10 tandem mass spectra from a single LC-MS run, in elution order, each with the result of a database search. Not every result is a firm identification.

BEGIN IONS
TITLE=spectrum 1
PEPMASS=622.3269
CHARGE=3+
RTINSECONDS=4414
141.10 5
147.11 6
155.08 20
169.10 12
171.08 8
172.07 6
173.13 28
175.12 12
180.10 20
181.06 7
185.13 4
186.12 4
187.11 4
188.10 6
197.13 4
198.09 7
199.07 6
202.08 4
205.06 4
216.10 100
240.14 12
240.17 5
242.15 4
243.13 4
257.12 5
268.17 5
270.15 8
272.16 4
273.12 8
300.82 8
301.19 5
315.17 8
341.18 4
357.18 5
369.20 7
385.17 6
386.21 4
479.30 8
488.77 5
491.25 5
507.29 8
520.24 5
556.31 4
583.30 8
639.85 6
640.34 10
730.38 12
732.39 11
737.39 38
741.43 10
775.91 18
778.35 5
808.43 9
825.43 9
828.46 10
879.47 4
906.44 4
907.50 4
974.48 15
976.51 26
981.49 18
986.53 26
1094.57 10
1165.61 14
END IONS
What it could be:
- TNVSGGAIALGH[+57.0215]PLGGSGSR - 0.75
Observed mass: 1863.959 Da
Peaks accounted for:
169.10: VS-H2O internal
175.12: y1+
185.13: AI internal
187.11: VS internal
188.10: a2+
198.09: b2-H2O+
199.07: b2-NH3+
202.08: SGG internal
216.10: b2+
268.17: PLG internal
273.12: SGGA internal
315.17: b3+
357.18: y8-NH3++
385.17: b4-NH3+
491.25: y10++
520.24: y6+
583.30: y12++
639.85: y13++
730.38: y8+
732.39: y16++
775.91: y17++
825.43: y18++
906.44: y9-H2O+
981.49: y10+
1094.57: y11+
1165.61: y12+

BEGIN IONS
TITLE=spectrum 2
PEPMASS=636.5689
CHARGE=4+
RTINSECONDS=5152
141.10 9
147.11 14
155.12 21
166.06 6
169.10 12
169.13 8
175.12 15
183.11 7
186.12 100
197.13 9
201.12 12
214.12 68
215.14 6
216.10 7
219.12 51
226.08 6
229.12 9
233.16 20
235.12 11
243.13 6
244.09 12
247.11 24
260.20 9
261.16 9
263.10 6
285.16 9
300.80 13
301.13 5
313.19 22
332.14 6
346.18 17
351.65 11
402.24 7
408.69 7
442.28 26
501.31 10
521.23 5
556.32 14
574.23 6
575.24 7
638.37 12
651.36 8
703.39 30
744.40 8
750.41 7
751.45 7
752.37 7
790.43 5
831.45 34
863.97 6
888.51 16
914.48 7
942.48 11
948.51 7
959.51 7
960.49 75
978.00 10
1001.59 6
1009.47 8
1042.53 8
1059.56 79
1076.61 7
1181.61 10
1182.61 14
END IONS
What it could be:
- M[+15.9949]VVNEGAD[-18.0106]GGQSVYHIHLHVLGGR - 0.75
Observed mass: 2542.246 Da
Peaks accounted for:
175.12: y1+
183.11: b2-CH4SO+
219.12: a2+
226.08: GAD[-18.0106] internal
247.11: b2+
313.19: VVN internal
346.18: b3+
402.24: y4+
501.31: y5+
638.37: y6+
651.36: y11++
751.45: y7+
752.37: b21+++
888.51: y8+
978.00: y19++
1001.59: y9+
1042.53: y20++

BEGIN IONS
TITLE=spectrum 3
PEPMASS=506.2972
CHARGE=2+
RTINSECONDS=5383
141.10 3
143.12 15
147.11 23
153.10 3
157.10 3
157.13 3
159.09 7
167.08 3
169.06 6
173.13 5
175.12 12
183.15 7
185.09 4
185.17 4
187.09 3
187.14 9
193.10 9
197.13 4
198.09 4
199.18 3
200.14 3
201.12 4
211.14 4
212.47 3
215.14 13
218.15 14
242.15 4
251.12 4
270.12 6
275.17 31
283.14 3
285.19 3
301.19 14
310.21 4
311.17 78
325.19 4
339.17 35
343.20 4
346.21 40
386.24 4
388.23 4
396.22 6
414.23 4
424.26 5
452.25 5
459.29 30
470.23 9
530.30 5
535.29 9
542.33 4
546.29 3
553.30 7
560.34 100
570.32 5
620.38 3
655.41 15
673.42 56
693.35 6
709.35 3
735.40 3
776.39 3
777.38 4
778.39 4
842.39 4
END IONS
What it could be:
- [-18.0106]-EGGLLTLAGAK - 0.75
Observed mass: 1010.580 Da
Peaks accounted for:
147.11: y1+
169.06: b2+
187.14: LT-CO internal
197.13: LT-H2O internal
198.09: a3+
200.14: y2-H2O+
201.12: y2-NH3+
215.14: LT internal
218.15: y2+
242.15: LAG internal
275.17: y3+
311.17: a4+
339.17: b4+
343.20: TLAG internal
346.21: y4+
424.26: a5+
452.25: b5+
459.29: y5+
535.29: b6-H2O+
542.33: y6-H2O+
553.30: b6+
560.34: y6+
655.41: y7-H2O+
673.42: y7+

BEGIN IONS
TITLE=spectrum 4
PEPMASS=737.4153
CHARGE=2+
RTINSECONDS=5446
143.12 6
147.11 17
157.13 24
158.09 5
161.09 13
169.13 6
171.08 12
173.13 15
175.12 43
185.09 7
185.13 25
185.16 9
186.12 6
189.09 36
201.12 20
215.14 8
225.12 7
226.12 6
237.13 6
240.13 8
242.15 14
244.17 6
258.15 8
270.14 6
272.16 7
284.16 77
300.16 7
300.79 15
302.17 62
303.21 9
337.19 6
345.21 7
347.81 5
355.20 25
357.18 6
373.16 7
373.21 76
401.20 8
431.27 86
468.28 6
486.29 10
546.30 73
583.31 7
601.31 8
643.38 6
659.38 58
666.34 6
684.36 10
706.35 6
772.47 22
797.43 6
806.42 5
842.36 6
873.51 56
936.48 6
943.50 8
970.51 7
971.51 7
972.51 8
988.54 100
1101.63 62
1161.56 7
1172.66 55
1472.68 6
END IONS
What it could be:
- TSIAIDTIIN[+0.9840]QKR - 0.98
Theoretical neutral mass: 1472.8199 Da
Observed mass: 1472.816 Da
Peaks accounted for:
157.13: IA-CO internal
158.09: y1-NH3+
161.09: a2+
171.08: b2-H2O+
173.13: SI-CO internal
175.12: y1+
185.13: IA internal
189.09: b2+
201.12: SI internal
215.14: TI internal
272.16: SIA internal
284.16: b3-H2O+
300.16: AID internal
302.17: b3+
303.21: y2+
345.21: a4+
355.20: b4-H2O+
357.18: IN[+0.9840]Q internal
373.21: b4+
431.27: y3+
468.28: b5-H2O+
486.29: b5+
546.30: y4+
583.31: b6-H2O+
601.31: b6+
643.38: y11++
659.38: y5+
684.36: b7-H2O+
772.47: y6+
873.51: y7+
971.51: y8-NH3+
972.51: y8-NH3+ iso1
988.54: y8+
1101.63: y9+
1172.66: y10+

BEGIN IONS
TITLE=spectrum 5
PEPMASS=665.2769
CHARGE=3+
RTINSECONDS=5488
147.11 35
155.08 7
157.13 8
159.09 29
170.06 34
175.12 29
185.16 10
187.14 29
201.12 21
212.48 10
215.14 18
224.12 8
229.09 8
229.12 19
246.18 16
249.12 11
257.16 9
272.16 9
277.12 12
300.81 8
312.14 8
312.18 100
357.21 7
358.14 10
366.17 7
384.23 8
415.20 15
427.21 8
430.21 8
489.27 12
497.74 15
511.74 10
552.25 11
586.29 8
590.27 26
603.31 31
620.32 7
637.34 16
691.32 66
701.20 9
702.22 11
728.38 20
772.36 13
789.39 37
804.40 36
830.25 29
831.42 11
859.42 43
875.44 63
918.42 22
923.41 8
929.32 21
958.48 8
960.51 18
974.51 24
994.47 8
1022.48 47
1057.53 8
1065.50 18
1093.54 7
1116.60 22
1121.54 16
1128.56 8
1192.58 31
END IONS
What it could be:
- FKNEEEVFEWNNEVK with an iron(III) ion in place of three protons (+52.911 Da) (unlocalised) - 0.90
Observed mass: 1992.809 Da
Peaks accounted for:
147.11: y1+
159.09: immonium W
246.18: y2+
357.21: y3-H2O+
358.14: NNE internal
489.27: y4+
586.29: y5-NH3+
603.31: y5+
701.20: b5+
772.36: y6-NH3+
789.39: y6+
830.25: b6+
918.42: y7+
929.32: b7+
1065.50: y8+

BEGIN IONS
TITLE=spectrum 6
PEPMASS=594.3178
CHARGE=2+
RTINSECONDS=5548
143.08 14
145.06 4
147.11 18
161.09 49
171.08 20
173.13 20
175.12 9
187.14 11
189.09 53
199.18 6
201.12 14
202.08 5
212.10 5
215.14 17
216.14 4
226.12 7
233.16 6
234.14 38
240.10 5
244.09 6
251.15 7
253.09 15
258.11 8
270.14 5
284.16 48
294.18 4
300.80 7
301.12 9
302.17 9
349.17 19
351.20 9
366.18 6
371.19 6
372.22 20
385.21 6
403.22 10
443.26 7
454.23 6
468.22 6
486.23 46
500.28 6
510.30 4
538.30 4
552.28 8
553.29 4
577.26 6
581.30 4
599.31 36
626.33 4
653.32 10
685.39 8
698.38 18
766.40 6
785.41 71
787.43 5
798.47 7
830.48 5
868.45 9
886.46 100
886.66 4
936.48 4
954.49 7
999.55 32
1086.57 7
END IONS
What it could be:
- TSLTSVLHDSK - 0.99
Theoretical neutral mass: 1186.6194 Da
Observed mass: 1186.621 Da
Peaks accounted for:
147.11: y1+
161.09: a2+
171.08: b2-H2O+
173.13: SL-CO internal
187.14: LT-CO internal
189.09: b2+
201.12: SL internal
215.14: LT internal
216.14: y2-H2O+
234.14: y2+
251.15: LH internal
253.09: HD internal
284.16: b3-H2O+
302.17: b3+
349.17: y3+
366.18: LHD internal
385.21: b4-H2O+
403.22: b4+
468.22: y4-H2O+
486.23: y4+
500.28: y9++
581.30: y5-H2O+
599.31: y5+
698.38: y6+
785.41: y7+
868.45: y8-H2O+
886.46: y8+
936.48: b9-H2O+
954.49: b9+
999.55: y9+
1086.57: y10+

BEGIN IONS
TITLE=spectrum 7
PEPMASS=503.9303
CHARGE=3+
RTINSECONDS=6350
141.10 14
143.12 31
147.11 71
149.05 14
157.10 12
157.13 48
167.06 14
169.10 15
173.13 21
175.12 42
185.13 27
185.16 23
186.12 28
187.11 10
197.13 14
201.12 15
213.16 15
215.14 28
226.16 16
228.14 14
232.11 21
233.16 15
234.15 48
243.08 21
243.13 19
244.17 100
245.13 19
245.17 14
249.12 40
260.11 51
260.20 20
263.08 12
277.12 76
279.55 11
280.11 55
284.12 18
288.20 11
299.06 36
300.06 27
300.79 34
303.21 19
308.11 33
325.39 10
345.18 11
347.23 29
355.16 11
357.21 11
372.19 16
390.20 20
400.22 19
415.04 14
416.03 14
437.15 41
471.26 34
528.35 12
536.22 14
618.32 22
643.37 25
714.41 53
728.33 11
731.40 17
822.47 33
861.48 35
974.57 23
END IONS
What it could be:
- VC[+57.0215]FELFADK[+57.0215]VPK - 0.75
Observed mass: 1508.769 Da
Peaks accounted for:
147.11: y1+
226.16: y2-H2O+
232.11: a2+
244.17: y2+
260.11: b2+
372.19: ADK[+57.0215] internal
390.20: FEL internal
400.22: DK[+57.0215]V internal
437.15: C[+57.0215]FE internal
471.26: ADK[+57.0215]V internal
528.35: y4+
536.22: b4+
643.37: y5+
714.41: y6+
861.48: y7+
974.57: y8+

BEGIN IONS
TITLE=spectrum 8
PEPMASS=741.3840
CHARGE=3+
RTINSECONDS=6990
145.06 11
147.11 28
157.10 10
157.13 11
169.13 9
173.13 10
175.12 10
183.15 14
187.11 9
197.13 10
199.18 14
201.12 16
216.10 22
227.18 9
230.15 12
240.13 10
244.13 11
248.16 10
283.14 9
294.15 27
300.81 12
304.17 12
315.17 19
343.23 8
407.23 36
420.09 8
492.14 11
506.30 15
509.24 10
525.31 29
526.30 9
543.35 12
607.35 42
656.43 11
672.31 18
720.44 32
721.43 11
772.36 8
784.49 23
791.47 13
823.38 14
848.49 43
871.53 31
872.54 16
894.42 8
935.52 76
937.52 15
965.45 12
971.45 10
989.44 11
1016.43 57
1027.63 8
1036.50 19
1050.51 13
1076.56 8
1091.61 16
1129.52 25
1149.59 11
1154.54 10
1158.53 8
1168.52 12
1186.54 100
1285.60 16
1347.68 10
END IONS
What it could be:
- KGEPISC[+57.0215]EDLGVSGALTVLM[+15.9949]K as its M+2 isotope - 0.99
Theoretical neutral mass: 2219.1178 Da
Observed mass: 2221.130 Da (M+2 peak)
Peaks accounted for:
145.06: SG internal
147.11: y1+
157.10: GV internal
173.13: IS-CO internal
187.11: VS internal
201.12: IS internal
216.10: SGA internal
230.15: y2-CH4SO+
244.13: GVS internal
294.15: y2+
315.17: b3+
343.23: y3-CH4SO+
407.23: y3+
492.14: SC[+57.0215]ED internal
506.30: y4+
525.31: b5+
543.35: y5-CH4SO+
607.35: y5+
656.43: y6-CH4SO+
720.44: y6+
772.36: b7+
784.49: y8-CH4SO+
791.47: y7+
848.49: y8+
871.53: y9-CH4SO+
935.52: y9+
1016.43: b9+
1091.61: y11+
1129.52: b10+
1168.52: b11-H2O+
1186.54: b11+
1285.60: b12+

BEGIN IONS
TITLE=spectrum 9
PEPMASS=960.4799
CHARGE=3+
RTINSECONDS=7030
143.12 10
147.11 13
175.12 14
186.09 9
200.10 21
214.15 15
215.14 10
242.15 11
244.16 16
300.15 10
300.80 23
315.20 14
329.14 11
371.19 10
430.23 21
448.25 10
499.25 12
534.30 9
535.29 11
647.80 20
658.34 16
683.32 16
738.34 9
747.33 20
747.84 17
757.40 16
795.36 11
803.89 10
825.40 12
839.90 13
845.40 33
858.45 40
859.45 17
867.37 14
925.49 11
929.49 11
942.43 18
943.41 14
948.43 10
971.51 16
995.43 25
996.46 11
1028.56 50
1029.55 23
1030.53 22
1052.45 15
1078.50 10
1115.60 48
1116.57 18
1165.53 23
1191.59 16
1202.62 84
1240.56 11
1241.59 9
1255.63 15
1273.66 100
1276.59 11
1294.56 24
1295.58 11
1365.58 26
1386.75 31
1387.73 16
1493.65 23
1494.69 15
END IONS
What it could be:
- KN[+0.9840]HEEEVQGLEAQIASSGLTVEVDAPK - 0.75
- KNHEEEVQ[+0.9840]GLEAQIASSGLTVEVDAPK - 0.05
Observed mass: 2878.418 Da
Peaks accounted for, assuming the first:
147.11: y1+
186.09: QG internal
200.10: AQ internal
214.15: QI-CO internal
215.14: LT internal
242.15: QI internal
244.16: y2+
300.15: GLE internal
315.20: y3+
329.14: EAQ internal
430.23: y4+
647.80: b11++
658.34: y6+
683.32: b12++
738.34: b13-H2O++
747.33: b13++
757.40: y7+
795.36: b14-NH3++
803.89: b14++
858.45: y8+
867.37: b7+
995.43: b8+
1028.56: y10+
1052.45: b9+
1115.60: y11+
1165.53: b10+
1202.62: y12+
1241.59: y24-NH3++
1255.63: y13-H2O+
1273.66: y13+
1276.59: b11-H2O+
1294.56: b11+
1386.75: y14+
1493.65: b13+

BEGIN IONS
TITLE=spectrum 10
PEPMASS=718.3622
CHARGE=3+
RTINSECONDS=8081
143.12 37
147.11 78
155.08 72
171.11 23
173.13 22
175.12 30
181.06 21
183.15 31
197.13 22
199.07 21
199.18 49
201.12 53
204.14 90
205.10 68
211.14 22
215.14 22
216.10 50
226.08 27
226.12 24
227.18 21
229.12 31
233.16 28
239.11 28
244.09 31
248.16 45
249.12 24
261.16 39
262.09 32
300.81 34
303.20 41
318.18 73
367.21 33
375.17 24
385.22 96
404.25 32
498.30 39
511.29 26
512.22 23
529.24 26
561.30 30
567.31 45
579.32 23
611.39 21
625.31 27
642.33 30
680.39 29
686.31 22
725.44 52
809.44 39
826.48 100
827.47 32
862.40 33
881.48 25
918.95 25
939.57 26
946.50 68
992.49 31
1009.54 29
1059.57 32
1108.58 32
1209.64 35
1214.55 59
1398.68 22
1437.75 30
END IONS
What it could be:
- GPLNM[+15.9949]ILDDGGDLTNLIHTK - 0.90
Theoretical neutral mass: 2152.0834 Da
Observed mass: 2152.065 Da
Peaks accounted for:
147.11: y1+
155.08: b2+
248.16: y2+
367.21: y3-H2O+
375.17: LNM[+15.9949] internal
385.22: y3+
498.30: y4+
512.22: b5-NH3+
529.24: b5+
611.39: y5+
625.31: b6-NH3+
642.33: b6+
725.44: y6+
809.44: y7-NH3+
826.48: y7+
939.57: y8+
1214.55: b12+
1398.68: y13+

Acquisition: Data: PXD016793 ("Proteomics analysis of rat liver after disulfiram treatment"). Source organism: Rattus norvegicus. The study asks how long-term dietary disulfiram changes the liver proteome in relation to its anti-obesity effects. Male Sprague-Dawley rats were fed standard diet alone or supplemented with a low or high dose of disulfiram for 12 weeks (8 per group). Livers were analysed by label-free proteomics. Sample conditions: strain: Sprague-Dawley; material: liver; treatment: none (standard diet alone); dose: 0 mg/kg body weight; medium: standard diet; time: 12 weeks. The protein sample was treated with trypsin for digestion. Setup: Q Exactive, HCD.